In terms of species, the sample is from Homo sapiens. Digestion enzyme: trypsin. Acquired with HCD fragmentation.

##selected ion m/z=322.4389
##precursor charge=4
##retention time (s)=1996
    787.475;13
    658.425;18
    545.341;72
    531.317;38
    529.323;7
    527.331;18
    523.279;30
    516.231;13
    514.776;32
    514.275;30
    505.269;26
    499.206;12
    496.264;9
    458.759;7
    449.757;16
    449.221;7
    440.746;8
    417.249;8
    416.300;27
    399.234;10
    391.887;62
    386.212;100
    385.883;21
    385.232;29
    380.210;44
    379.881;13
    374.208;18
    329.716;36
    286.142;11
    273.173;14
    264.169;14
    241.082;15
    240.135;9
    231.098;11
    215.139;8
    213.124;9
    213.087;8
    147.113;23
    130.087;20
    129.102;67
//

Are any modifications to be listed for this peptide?
Negative.

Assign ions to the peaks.
147.113 y1 +K | 416.300 y3 +RL | 545.341 y4 +E | 273.173 y4^2+ | 658.425 y5 +I | 329.716 y5^2+ | 787.475 y6 +E | 458.759 y7^2+ +E | 523.279 y8^2+ +E | 391.887 y9^3+ +K | 514.275 b8^2+ | 129.102 y1-H2O | 130.087 y1-NH3 | 527.331 y4-H2O | 264.169 y4-H2O^2+ | 385.232 y6-H2O^2+ | 449.757 y7-H2O^2+ | 505.269 b8-H2O^2+ | 399.234 IER internal | 516.231 KEEE internal | 514.776 b8^2+ iso1

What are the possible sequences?
LKEEEIERLK
P(correct): 99%

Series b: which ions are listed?
b8.